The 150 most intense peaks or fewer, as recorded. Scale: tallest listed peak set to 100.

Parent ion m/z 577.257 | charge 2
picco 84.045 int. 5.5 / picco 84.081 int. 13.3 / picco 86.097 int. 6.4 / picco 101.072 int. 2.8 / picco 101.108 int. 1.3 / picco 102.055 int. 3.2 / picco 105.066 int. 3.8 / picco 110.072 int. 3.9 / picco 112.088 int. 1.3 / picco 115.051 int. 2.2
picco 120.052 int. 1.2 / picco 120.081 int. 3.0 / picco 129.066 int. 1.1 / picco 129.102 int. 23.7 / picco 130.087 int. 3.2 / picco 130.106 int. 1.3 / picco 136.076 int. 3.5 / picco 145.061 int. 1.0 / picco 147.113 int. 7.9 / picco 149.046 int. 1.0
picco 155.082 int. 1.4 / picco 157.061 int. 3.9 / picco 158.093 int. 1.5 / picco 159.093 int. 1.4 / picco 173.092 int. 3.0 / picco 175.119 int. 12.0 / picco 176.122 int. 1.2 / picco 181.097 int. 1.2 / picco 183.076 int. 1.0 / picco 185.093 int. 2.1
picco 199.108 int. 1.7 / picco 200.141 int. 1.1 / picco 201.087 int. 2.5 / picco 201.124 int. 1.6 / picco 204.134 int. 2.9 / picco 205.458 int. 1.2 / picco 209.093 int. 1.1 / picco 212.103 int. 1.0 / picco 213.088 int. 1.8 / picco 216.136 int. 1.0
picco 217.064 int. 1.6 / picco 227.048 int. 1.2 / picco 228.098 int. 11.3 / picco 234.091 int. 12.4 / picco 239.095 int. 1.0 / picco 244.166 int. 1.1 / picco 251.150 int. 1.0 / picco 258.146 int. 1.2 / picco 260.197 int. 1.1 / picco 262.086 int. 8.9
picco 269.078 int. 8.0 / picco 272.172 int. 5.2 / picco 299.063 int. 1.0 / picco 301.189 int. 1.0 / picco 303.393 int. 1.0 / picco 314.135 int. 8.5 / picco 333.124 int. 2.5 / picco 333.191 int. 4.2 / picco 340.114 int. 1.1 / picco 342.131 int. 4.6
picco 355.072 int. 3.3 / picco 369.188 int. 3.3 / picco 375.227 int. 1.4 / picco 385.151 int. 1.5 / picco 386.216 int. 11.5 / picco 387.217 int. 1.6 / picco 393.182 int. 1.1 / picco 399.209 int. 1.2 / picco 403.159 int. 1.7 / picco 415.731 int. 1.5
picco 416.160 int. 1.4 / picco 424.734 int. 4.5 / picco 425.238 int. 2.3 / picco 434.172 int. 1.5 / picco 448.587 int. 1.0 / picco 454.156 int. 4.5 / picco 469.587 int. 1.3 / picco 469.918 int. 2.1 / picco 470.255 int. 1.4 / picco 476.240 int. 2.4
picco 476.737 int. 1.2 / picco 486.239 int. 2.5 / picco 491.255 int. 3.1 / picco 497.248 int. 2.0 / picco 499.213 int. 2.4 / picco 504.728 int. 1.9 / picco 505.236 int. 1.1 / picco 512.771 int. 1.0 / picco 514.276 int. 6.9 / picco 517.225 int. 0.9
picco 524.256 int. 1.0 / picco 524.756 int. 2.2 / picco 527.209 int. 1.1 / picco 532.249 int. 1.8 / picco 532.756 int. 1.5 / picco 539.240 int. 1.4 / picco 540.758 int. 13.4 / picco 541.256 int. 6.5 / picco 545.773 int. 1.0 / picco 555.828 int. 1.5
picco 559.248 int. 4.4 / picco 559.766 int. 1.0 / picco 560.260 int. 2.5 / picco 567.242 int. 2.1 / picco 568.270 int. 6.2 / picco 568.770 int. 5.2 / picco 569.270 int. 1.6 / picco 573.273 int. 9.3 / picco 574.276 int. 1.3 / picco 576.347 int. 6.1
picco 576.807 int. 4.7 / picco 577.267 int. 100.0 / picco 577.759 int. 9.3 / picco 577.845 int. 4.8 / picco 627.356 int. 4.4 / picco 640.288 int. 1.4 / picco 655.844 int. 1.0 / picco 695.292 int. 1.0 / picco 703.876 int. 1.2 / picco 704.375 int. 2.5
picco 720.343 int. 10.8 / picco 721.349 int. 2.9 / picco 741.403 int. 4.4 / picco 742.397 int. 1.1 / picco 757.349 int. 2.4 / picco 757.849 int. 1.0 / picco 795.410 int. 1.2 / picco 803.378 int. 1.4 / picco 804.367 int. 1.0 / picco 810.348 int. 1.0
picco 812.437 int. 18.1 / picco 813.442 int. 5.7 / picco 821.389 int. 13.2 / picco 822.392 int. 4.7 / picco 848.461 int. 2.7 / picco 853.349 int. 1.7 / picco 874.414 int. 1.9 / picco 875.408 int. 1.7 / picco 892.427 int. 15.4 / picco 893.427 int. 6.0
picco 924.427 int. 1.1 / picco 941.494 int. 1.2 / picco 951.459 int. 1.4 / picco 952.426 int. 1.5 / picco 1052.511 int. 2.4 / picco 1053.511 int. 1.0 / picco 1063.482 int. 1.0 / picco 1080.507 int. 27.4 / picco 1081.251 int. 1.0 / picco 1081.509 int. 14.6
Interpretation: SC(+71.04)ATFSSSHR
Confidence: 75%
Other candidates: n/a
Neutral mass: 1152.499 Da
Matched peaks: 110.072 -> imm H, 112.088 -> imm R-NH3, 120.081 -> imm F, 158.093 -> y1-NH3, 175.119 -> y1, 176.122 -> y1 iso1, 234.091 -> a2, 262.086 -> b2, 333.124 -> b3, 399.209 -> y3, 416.160 -> b4-H2O, 434.172 -> b4, 486.239 -> y4, 573.273 -> y5, 574.276 -> y5 iso1, 720.343 -> y6, 721.349 -> y6 iso1, 803.378 -> y7-H2O, 804.367 -> y7-NH3, 821.389 -> y7, 822.392 -> y7 iso1, 874.414 -> y8-H2O, 892.427 -> y8, 893.427 -> y8 iso1

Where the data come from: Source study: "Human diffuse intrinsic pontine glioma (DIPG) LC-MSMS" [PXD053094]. Sampled organism(s): Homo sapiens. Whole-cell lysates of DIPG cells immunoprecipitated with anti-Flag affinity gel, eluates run on SDS-PAGE, Coomassie-stained bands excised, in-gel digested and analysed by LC-MS/MS on a Q Exactive HF; database search against human UniProt at 1% FDR. Recorded for this sample: material: anti-Flag immunoprecipitate from whole-cell lysate; extract: Flag affinity pull-down, SDS-PAGE gel bands. Enzymatic digestion was performed using trypsin. Measured on Q Exactive HF (HCD).